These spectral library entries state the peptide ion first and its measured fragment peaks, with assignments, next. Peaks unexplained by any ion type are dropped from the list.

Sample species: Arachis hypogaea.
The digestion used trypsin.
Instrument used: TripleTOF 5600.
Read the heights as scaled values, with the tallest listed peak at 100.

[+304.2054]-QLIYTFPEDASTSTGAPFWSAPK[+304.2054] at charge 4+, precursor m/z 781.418
  136.08|20 [Y immonium]
  342.13|42 [int. PED]
  413.17|16 [int. PEDA]
  433.27|68 [b1+]
  451.32|40 [y1+]
  518.35|12 [a2+]
  546.35|57 [b2+]
  548.37|100 [y2+]
  619.41|10 [y3+]
  631.45|9 [a3+]
  659.44|59 [b3+]
  706.44|26 [y4+]
  822.49|24 [b4+]
  892.51|10 [y5+]
  905.54|33 [b5-H2O+]
  923.55|21 [b5+]
  1052.61|20 [b6-H2O+]
  1070.62|18 [b6+]
Reliability: firm

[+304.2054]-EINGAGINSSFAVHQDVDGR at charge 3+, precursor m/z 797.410
  175.12|23 [y1+]
  232.14|100 [y2+]
  434.25|76 [b1+]
  446.24|25 [y4+]
  547.33|23 [b2+]
  689.33|41 [y6+]
  826.38|35 [y7+]
  925.46|51 [y8+]
  996.47|17 [y9+]
  1143.58|24 [b9-NH3+]
  1230.58|17 [y11+]
  1230.63|62 [b10-NH3+]
  1431.69|21 [y13+]
Reliability: firm